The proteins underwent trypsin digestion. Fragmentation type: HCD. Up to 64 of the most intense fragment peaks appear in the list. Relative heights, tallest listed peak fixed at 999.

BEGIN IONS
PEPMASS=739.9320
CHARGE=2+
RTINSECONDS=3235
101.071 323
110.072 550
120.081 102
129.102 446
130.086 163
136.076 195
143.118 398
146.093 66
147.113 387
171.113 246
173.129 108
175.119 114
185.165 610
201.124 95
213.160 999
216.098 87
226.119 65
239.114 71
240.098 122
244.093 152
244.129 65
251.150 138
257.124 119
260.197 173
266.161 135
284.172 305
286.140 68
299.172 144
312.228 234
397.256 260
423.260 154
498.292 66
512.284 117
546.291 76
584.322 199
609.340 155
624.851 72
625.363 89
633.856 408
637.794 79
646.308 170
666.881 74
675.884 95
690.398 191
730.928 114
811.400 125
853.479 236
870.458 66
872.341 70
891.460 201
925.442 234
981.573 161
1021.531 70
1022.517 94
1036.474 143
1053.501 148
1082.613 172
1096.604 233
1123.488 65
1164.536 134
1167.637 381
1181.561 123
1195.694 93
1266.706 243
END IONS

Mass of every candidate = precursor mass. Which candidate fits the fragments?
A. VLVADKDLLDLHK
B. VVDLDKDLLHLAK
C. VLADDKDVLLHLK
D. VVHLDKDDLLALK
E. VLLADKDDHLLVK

(A)
Matched b and y ions by option: 19 for A, 3 for B, 9 for C, 4 for D and 7 for E.

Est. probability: 0.99
Peak annotations:
ion	m/z
imm(H)	110.07
y1-H2O	129.10
y1-NH3	130.09
int. VA-CO	143.12
y1	147.11
int. VA	171.11
a2	185.17
b2	213.16
int. DK	244.13
int. LH	251.15
y2-H2O	266.16
y2	284.17
int. VAD	286.14
b3	312.23
y3	397.26
b5	498.29
y4	512.28
y10^2	584.32
y11-H2O^2	624.85
y5	625.36
y11^2	633.86
b12^2	666.88
y12^2	690.40
prec-H2O^2	730.93
y7	853.48
y8	981.57
b10	1082.61
y9	1096.60
y10	1167.64
b11	1195.69
y11	1266.71